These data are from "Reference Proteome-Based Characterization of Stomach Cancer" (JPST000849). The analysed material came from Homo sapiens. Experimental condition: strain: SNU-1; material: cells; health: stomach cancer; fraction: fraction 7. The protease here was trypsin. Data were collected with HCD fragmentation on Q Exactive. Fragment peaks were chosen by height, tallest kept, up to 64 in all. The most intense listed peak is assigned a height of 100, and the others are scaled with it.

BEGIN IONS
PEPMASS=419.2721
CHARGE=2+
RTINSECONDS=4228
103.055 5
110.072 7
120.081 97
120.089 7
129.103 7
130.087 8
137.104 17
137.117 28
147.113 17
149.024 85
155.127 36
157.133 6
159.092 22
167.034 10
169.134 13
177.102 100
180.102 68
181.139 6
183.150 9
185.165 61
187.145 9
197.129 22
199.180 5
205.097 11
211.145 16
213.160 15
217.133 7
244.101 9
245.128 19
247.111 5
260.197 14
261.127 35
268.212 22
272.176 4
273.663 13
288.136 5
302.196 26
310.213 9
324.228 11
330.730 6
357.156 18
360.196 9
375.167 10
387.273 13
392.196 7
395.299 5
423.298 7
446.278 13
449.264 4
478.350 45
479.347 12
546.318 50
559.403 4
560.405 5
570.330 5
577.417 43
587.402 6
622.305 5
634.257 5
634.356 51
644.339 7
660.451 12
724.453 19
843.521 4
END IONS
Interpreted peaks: y1 (155.127) | y2 (268.212) | y4 (478.350) | y5 (577.417) | y6 (724.453) | b2 (261.127) | b3 (360.196) | b5 (570.330) | y1-H2O (137.117) | y6-CH4SO (660.451) | b2-CH4SO (197.129) | precursor-CH4SO²⁺ (387.273)
Top candidate: LM[+15.9949]VPLLK[+8.0142]
Probability correct: 99%
Could also be: none found
Modified residues: oxidation on M2 and a heavy SILAC label on K7 | Calculated monoisotopic mass: 836.5285 Da | Precursor error: +1.4 ppm | Explained intensity: 23% | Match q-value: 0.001